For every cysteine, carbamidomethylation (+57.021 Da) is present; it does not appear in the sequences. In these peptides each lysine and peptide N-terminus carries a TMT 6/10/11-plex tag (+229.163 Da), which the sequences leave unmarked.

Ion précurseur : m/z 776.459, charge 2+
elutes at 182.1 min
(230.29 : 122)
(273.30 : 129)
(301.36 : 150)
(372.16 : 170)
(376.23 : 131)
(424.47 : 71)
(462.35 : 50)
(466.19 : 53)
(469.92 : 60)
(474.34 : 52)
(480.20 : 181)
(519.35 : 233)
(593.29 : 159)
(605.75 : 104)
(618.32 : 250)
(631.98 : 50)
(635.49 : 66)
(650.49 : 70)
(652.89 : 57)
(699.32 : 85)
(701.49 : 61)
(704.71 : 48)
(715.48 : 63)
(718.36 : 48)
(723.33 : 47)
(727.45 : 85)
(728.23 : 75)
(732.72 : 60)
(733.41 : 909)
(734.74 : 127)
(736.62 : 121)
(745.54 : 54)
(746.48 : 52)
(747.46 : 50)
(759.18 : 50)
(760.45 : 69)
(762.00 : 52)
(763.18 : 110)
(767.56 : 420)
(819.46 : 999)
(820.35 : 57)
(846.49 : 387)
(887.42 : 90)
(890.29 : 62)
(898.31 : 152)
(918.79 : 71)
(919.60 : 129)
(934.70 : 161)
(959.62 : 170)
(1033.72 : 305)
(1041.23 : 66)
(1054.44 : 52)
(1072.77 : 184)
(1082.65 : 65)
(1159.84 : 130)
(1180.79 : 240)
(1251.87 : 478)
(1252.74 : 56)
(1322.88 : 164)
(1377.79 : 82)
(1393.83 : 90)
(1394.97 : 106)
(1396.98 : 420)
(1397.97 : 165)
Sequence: AAFVDLLLSFAR
Posterior probability: 0.99
Other possibilities: -
Modifications: only the fixed ones | Monoisotopic mass: 1550.9024 Da | Protein match: Narbonolide/10-deoxymethynolide synthase PikA1 (PAPYR_8948, A0ABQ8U9J5) | Location: 1977-1988 | Termini: one end was not made by the enzyme | Stretches of unproven order: F10-A11
Fragment ions: [(273.30, "a1+"), (301.36, "b1+"), (372.16, "b2+"), (376.23, "y3-NH3+"), (462.35, "y4-H2O+"), (480.20, "y4+"), (519.35, "b3+"), (593.29, "y5+"), (618.32, "b4+"), (715.48, "b5-H2O+"), (733.41, "b5+"), (767.56, "prec-H2O++"), (819.46, "y7+"), (820.35, "y7+ 13C"), (846.49, "b6+"), (934.70, "y8+"), (959.62, "b7+"), (1033.72, "y9+"), (1072.77, "b8+"), (1159.84, "b9+"), (1180.79, "y10+"), (1251.87, "y11+"), (1252.74, "y11+ 13C"), (1377.79, "b11+")]

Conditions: The specimen is from Paratrimastix pyriformis. Sample conditions: material: cells; tmt channels: differential centrifugation subcellular fractions (LOPIT). Digestion was done with trypsin. MS instrument: Orbitrap Fusion | fragmentation: CID. Fragments were measured at unit resolution, so match them within 0.5 m/z.